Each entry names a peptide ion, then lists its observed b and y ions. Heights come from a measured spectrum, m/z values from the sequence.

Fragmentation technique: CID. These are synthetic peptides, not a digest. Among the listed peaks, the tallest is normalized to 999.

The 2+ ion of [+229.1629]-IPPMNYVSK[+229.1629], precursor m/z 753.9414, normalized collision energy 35
• 343.25   250 [b1]
• 376.28   80 [y1]
• 440.31   10 [b2]
• 463.31   70 [y2]
• 534.29   20 [y7++]
• 562.38   40 [y3]
• 582.82   999 [y8++]
• 668.40   50 [b4]
• 725.44   90 [y4]
• 839.48   50 [y5]
• 945.51   10 [b6]
• 970.52   20 [y6]
• 1044.57   20 [b7]
• 1067.58   40 [y7]
• 1131.61   30 [b8]
• 1164.63   669 [y8]

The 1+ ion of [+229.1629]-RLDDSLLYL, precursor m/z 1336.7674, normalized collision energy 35
• 386.27   20 [b1]
• 499.36   30 [b2]
• 614.38   430 [b3]
• 729.41   999 [b4]
• 816.44   30 [b5]
• 929.53   60 [b6]
• 1042.61   130 [b7]
• 1205.67   569 [b8]

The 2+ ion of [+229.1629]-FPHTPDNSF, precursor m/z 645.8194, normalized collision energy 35
• 253.12   20 [y2]
• 356.70   70 [b4++]
• 367.16   30 [y3]
• 377.24   230 [b1]
• 405.23   30 [b5++]
• 457.70   10 [y8++]
• 462.74   150 [b6++]
• 474.29   30 [b2]
• 482.19   10 [y4]
• 519.76   430 [b7++]
• 563.28   649 [b8++]
• 579.24   879 [y5]
• 611.35   460 [b3]
• 680.29   240 [y6]
• 712.40   999 [b4]
• 817.35   10 [y7]
• 914.40   100 [y8]
• 924.48   90 [b6]
• 1038.52   20 [b7]

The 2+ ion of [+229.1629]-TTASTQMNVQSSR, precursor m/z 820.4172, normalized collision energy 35
• 262.15   26 [y2]
• 331.22   359 [b1]
• 345.68   26 [y6++]
• 349.18   230 [y3]
• 411.20   51 [y7++]
• 432.27   230 [b2]
• 477.24   256 [y4]
• 503.30   487 [b3]
• 576.31   359 [y5]
• 590.33   435 [b4]
• 604.79   102 [y11++]
• 655.31   77 [y12++]
• 690.35   230 [y6]
• 691.38   640 [b5]
• 949.45   307 [y8]
• 950.48   538 [b7]
• 1050.50   512 [y9]
• 1064.52   666 [b8]
• 1137.53   999 [y10]
• 1163.59   666 [b9]
• 1208.57   973 [y11]
• 1291.65   435 [b10]
• 1309.62   871 [y12]
• 1378.68   333 [b11]
• 1465.72   256 [b12]

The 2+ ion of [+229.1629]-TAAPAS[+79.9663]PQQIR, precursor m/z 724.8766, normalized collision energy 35
• 288.20   20 [y2]
• 331.22   40 [b1]
• 402.26   100 [b2]
• 416.26   20 [y3]
• 473.29   270 [b3]
• 488.73   10 [y8++]
• 544.32   30 [y4]
• 641.38   999 [b5]
• 808.38   30 [b6]
• 879.41   20 [y7]
• 976.46   140 [y8]
• 1033.49   20 [b8]
• 1047.50   30 [y9]
• 1118.54   30 [y10]
• 1161.55   10 [b9]
• 1274.63   50 [b10]

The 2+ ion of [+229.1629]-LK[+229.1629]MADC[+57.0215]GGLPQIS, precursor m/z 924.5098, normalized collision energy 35
• 444.25   90 [y4]
• 589.33   10 [b6++]
• 617.84   10 [b7++]
• 646.35   100 [b8++]
• 700.51   20 [b2]
• 702.89   370 [b9++]
• 751.42   40 [b10++]
• 815.45   999 [b11++]
• 831.40   40 [y8]
• 871.99   629 [b12++]
• 902.59   30 [b4]
• 1017.47   130 [y10]
• 1177.65   10 [b6]
• 1234.67   10 [b7]
• 1291.69   30 [b8]
• 1404.77   380 [b9]

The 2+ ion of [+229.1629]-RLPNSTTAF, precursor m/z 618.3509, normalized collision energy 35
• 237.12   60 [y2]
• 338.17   30 [y3]
• 355.73   80 [b4++]
• 386.27   140 [b1]
• 399.25   50 [b5++]
• 439.22   30 [y4]
• 449.77   140 [b6++]
• 499.36   170 [b2]
• 500.29   839 [b7++]
• 526.25   320 [y5]
• 535.81   999 [b8++]
• 596.41   849 [b3]
• 710.45   40 [b4]
• 737.35   80 [y7]
• 797.48   30 [b5]
• 850.43   70 [y8]
• 898.53   60 [b6]
• 999.58   80 [b7]
• 1070.62   70 [b8]